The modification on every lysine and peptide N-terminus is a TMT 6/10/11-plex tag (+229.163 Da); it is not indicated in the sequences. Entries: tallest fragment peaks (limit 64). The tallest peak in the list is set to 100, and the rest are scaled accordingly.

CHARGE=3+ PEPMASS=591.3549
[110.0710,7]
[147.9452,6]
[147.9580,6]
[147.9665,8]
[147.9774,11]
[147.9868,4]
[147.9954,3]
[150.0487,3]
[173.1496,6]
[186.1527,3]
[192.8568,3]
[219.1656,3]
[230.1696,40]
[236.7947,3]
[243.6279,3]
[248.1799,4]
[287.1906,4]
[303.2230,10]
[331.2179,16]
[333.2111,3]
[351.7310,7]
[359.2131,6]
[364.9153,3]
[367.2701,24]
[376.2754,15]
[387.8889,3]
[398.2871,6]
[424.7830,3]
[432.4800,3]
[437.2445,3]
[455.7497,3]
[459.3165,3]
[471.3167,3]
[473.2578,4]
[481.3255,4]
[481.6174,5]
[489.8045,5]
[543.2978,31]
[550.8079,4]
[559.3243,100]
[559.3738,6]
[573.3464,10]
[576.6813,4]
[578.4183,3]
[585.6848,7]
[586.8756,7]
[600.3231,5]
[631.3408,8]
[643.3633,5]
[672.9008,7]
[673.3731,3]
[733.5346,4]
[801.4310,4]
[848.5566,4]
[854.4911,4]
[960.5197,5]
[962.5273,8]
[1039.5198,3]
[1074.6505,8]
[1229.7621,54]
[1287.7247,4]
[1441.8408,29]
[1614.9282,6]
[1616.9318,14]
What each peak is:
376.2754: y1 +K
733.5346: y2 +K
367.2701: y2++
848.5566: y3 +D
424.7830: y3++
481.3255: y4++ +I
586.8756: y6++ +PN
1229.7621: y7 +G
672.9008: y8++ +N[Deamidated]
1441.8408: y9 +P
331.2179: b1 +T
543.2978: b3 +PN[Deamidated]
600.3231: b4 +G
1039.5198: b8
303.2230: a1
585.6848: p-NH3+++
230.1696: tag ion
Rank 1: TPN[Deamidated]GPNIDKK
Confidence: 0.99
Chemical formula: C70[13C]12H137N16[15N]3O23
Theoretical neutral mass: 1771.0448 Da
Matched intensity: 44%
Bond coverage: 8 of 9
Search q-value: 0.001
Residues the ladder does not order: P5-N6

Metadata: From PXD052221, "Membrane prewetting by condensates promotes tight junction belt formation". Sample: Canis lupus familiaris. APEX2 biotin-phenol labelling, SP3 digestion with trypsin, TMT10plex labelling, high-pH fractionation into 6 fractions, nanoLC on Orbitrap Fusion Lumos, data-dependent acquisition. The sample: strain: MDCK-II. Protein digestion was performed with trypsin. What were the spectra measured on? Orbitrap Fusion Lumos.